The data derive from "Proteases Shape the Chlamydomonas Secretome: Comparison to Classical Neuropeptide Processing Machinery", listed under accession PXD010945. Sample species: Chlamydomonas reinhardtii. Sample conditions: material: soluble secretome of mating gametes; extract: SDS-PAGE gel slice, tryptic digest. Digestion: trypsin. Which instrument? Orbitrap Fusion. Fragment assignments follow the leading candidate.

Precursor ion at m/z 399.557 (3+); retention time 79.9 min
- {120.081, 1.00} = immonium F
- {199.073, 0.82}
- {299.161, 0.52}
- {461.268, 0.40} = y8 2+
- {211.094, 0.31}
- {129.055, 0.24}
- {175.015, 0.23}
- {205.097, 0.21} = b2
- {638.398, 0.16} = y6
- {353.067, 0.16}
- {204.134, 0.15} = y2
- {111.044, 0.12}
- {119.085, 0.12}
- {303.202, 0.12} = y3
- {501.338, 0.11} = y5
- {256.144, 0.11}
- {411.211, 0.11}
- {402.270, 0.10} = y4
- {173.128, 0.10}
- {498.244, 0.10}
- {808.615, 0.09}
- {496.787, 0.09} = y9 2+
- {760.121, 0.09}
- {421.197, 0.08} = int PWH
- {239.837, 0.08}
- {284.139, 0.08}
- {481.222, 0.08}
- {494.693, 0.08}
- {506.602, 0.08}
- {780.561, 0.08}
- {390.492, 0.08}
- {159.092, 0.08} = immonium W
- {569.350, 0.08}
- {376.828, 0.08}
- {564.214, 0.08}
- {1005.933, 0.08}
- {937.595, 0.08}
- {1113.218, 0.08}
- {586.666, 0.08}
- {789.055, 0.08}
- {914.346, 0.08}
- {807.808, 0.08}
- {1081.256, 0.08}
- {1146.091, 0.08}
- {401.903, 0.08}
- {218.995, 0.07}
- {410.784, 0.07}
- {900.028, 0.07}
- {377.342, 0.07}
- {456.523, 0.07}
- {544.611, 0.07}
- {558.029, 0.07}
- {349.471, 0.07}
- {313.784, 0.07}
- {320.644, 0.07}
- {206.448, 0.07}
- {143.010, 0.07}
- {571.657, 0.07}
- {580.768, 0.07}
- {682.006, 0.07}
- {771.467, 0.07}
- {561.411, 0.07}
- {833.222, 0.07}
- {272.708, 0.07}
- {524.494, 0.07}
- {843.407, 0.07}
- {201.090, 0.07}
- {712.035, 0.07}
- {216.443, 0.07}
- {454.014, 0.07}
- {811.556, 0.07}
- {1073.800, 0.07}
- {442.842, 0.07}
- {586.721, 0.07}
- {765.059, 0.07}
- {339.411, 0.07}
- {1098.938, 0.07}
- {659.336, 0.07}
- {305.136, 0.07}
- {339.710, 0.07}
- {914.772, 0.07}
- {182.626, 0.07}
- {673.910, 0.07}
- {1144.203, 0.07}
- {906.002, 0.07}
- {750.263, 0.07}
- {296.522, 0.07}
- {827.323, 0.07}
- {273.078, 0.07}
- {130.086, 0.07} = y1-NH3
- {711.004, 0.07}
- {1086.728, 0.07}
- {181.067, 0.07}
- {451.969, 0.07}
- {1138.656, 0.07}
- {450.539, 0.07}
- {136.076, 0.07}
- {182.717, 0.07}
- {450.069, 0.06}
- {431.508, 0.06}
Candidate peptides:
#1 FGAPWHVVVGK (confidence 0.99)
Elemental formula: C59H85N15O12
Matched intensity: 23%
Cleavages seen: 7 of 10
Species: Chlamydomonas reinhardtii